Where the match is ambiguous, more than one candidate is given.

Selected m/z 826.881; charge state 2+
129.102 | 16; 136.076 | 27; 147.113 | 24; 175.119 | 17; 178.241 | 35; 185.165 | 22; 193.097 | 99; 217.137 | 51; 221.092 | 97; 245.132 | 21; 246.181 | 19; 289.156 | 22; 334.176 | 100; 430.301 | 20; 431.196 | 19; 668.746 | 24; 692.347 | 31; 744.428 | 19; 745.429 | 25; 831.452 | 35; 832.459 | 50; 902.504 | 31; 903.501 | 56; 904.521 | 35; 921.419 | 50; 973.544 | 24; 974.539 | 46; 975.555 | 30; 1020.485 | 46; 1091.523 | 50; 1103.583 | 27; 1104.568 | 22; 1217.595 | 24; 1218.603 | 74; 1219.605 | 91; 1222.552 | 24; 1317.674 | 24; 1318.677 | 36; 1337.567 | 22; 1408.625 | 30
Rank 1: MLADMAVNDQAGFNR
Match probability: 99%
Theoretical neutral mass: 1651.7447 Da | Explained intensity: 22% | Cleavages seen: 7 of 14 | Source protein: Large ribosomal subunit protein bL20 (rplT, Q2RHN2) | Protein positions: 94-108 | Organism: Moorella thermoacetica | Stretches of unproven order: M1-L2, A3-D4, N8-D9, Q10-N14
Fragment ions: 175.119 [y_1+], 217.137 [a_2+], 245.132 [b_2+], 431.196 [b_4+], 692.347 [y_6+], 921.419 [y_8+], 1020.485 [y_9+], 1091.523 [y_10+], 1222.552 [y_11+], 1408.625 [y_13+]
Further peaks fit a co-eluting peptide: GYLVDEAASGQEALVK, charge 2, m/z 825.42; its peaks: 147.113 [y_1+], 221.092 [b_2+], 246.181 [y_2+], 334.176 [b_3+], 430.301 [y_4+], 744.428 [y_7+], 831.452 [y_8+], 1217.595 [y_12+]

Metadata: The specimen is from Moorella thermoacetica ATCC 39073. Experimental condition: strain: ATCC 39073. Protein cleavage by trypsin. Acquired on Orbitrap Fusion Lumos with HCD.